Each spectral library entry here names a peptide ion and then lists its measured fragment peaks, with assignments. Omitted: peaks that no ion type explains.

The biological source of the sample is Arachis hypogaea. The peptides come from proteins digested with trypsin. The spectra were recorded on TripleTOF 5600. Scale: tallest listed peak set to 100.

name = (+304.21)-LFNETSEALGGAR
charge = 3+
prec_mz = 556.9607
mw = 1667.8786
# mz|Int. %|label
102.055|8|imm. E
158.094|11|y1-NH3
171.076|7|int TS-H2O
175.121|24|y1
189.088|7|int TS
288.120|8|int SEA
303.181|6|y3
305.214|29|tag ion
360.202|58|y4
390.303|12|a1
391.160|6|int FNE
418.296|100|b1
473.285|38|y5
544.327|23|y6
565.358|47|b2
655.352|7|y7-H2O
679.399|34|b3
760.396|53|y8
808.448|24|b4
861.434|19|y9
909.500|9|b5
990.490|7|y10
$$$$
Confidence: 99%

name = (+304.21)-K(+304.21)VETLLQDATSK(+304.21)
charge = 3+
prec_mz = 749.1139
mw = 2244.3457
# mz|Int. %|label
451.324|100|y1
538.349|54|y2
590.382|62|b5²⁺
639.393|70|y3
737.502|30|b1
743.438|38|precursor-NH3³⁺
836.569|40|b2
1066.659|30|b4
1292.840|42|b6
1535.922|57|b8
1606.947|40|b9
$$$$
Confidence: 99%

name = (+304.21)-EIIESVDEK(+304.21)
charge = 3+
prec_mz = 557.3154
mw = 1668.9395
# mz|Int. %|label
102.056|4|imm. E
159.113|11|int SV-CO
187.107|5|int SV
245.077|4|int DE
302.133|3|int SVD
305.212|6|tag ion
406.257|4|a1
434.254|100|b1
451.316|32|y1
519.342|12|a2
529.325|2|b2-H2O
547.336|87|b2
562.347|9|y2-H2O
580.357|22|y2
632.427|3|a3
660.427|3|b3
695.385|45|y3
761.467|2|a4
789.462|24|b4
794.458|4|y4
858.489|2|b5-H2O
876.494|13|b5
881.482|8|y5
957.546|2|b6-H2O
1090.597|3|b7
$$$$
Confidence: 99%

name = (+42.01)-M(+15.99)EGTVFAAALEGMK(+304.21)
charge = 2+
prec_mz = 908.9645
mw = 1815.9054
# mz|Int. %|label
190.056|20|b1
451.314|100|y1
459.150|56|b4-H2O
558.221|56|b5-H2O
576.237|23|b5
639.370|22|y3
768.417|36|y4
881.489|26|y5
936.414|25|b9
952.547|28|y6
1023.583|39|y7
1094.616|37|y8
1241.708|35|y9
$$$$
Confidence: 99%